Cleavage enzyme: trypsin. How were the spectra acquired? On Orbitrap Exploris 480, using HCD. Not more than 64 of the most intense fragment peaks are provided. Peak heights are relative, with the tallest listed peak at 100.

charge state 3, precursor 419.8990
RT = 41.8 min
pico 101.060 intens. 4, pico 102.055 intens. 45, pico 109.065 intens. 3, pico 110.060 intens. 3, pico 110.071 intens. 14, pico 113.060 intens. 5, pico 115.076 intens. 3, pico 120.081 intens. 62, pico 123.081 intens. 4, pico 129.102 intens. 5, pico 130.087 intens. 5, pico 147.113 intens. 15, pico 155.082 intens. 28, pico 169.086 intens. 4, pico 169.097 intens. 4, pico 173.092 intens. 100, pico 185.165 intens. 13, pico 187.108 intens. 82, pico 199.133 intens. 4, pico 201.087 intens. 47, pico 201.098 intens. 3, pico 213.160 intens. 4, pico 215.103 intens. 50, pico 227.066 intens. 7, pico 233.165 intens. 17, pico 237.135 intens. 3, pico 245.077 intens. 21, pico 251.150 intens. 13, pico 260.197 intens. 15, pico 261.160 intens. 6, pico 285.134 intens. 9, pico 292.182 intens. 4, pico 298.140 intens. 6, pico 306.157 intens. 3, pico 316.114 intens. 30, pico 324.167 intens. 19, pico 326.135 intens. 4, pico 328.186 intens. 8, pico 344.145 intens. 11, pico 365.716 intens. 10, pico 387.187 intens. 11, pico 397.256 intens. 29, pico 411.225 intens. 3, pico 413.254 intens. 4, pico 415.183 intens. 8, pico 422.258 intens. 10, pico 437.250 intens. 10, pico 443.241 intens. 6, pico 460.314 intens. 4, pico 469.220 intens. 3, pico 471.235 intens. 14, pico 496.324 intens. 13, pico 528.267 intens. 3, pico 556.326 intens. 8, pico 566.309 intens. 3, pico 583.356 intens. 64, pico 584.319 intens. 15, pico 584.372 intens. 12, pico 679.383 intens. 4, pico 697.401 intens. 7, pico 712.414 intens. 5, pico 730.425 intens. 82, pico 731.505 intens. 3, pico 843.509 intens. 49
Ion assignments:
147.113 → y1 +K
260.197 → y2 +L
397.256 → y3 +H
199.133 → y3++
496.324 → y4 +V
583.356 → y5 +S
292.182 → y5++
730.425 → y6 +F
365.716 → y6++
843.509 → y7 +L
422.258 → y7++
201.087 → b2 +AE
316.114 → b3 +D
415.183 → b4 +V
528.267 → b5 +L
129.102 → y1-H2O
130.087 → y1-NH3
712.414 → y6-H2O
413.254 → y7-H2O++
173.092 → a2
387.187 → a4
169.097 → internal-SV-H2O
185.165 → internal-VL-CO
187.108 → internal-SV
213.160 → internal-VL
215.103 → internal-DV
227.066 → internal-ED-H2O
233.165 → internal-LF-CO
237.135 → internal-VH
245.077 → internal-ED
251.150 → internal-HL
261.160 → internal-LF
306.157 → internal-SVH-H2O
324.167 → internal-SVH
326.135 → internal-EDV-H2O
328.186 → internal-DVL
344.145 → internal-EDV
437.250 → internal-SVHL
471.235 → internal-FSVH
102.055 → immonium E
110.071 → immonium H
120.081 → immonium F
Likeliest peptide: AEDVLFSVHLK (secure, 99%)
Modifications: none
Chemical formula: C58H92N14O17
Calculated monoisotopic mass: 1256.6765 Da
Explained intensity: 87%
Cleavages seen: 9 of 10
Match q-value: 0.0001
Order taken from the database: A1-E2